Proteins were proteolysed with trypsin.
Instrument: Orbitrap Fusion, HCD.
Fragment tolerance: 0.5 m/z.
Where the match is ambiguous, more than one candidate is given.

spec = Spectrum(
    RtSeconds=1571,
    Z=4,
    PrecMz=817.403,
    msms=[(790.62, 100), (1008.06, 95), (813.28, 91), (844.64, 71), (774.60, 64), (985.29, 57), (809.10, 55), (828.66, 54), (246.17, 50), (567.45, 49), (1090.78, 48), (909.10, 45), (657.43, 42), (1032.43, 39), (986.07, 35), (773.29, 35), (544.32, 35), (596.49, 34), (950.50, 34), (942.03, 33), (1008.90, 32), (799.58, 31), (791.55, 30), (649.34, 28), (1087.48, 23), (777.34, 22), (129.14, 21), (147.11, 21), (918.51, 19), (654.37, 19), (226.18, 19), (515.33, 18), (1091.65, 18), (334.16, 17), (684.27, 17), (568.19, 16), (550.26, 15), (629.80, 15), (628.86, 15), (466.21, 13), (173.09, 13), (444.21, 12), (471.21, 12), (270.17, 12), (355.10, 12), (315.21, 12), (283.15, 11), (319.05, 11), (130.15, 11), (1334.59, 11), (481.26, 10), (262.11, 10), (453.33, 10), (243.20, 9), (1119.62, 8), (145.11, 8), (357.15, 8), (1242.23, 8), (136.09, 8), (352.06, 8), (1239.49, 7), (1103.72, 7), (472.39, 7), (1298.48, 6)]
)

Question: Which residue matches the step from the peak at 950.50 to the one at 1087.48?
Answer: The spacing of 136.98 matches histidine (H), whose residue mass is 137.06.

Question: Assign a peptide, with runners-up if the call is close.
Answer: ATAAEVLKHQEETAHAPGQPLHCSTGSPGDVK (confidence 99%)

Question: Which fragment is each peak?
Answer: 129.14 y1-H2O, 145.11 a2, 147.11 y1, 173.09 b2, 226.18 b3-H2O, 246.17 y2, 315.21 b4, 444.21 b5, 515.33 y5, 544.32 y11++, 649.34 y13++, 654.37 b12++ or y20+++, 657.43 b19+++, 773.29 b22+++, 790.62 y16++, 809.10 b15++, 813.28 precursor-H2O++++, 828.66 y24+++, 844.64 b16++, 909.10 y26+++, 942.03 y27+++, 950.50 y10, 985.29 b19++ or y28+++, 1008.06 b30+++, 1032.43 y30+++, 1087.48 y11, 1090.78 b21++, 1242.23 y24++